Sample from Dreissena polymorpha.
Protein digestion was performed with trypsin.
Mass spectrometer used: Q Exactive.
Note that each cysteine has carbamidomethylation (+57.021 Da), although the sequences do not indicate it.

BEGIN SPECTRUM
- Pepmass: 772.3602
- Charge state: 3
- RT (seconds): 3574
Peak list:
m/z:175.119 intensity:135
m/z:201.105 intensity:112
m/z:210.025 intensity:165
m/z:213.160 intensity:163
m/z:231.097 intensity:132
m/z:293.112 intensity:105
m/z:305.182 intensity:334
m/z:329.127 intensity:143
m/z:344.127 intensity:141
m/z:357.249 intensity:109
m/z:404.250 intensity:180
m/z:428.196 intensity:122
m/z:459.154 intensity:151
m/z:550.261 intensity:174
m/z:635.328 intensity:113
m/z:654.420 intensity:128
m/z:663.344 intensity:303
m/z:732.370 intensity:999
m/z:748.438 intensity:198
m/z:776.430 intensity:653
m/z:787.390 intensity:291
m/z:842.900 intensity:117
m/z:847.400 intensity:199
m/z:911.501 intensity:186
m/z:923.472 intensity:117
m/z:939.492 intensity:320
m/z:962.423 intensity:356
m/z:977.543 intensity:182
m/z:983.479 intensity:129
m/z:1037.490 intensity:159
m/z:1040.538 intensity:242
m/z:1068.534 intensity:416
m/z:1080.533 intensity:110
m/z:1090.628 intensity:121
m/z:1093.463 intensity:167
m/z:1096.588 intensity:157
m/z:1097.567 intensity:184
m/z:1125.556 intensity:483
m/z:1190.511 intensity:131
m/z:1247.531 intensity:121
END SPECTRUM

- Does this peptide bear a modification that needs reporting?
  No, nothing to report.

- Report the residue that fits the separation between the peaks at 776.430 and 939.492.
  Gap 163.062: tyrosine (Y), residue mass 163.063.

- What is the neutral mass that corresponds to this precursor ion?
  2314.059 Da; that is (m/z − 1.00728) times 3.

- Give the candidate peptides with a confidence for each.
  YRTELLYEGPMDDPCAVGTK - confident

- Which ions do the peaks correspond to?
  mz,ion
732.370,y7
776.430,b6
1125.556,b9
1068.534,b8
962.423,y9
305.182,y3
939.492,b7
663.344,b5
1040.538,a8
847.400,y8
748.438,a6
911.501,a7
1097.567,a9
404.250,y4
550.261,b4
1093.463,y10
459.154,internal PMDD
329.127,internal PCA
344.127,internal PMD
231.097,internal TE
1190.511,y11
428.196,internal PCAV
1247.531,y12
293.112,internal YE

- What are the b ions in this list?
  b4, b5, b6, b7, b8 and b9.

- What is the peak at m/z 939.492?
  m/z 939.492 is due to b7, that is, the first 7 residues (YRTELLY), charge 1+.

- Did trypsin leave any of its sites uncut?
  1, C-terminal to R2.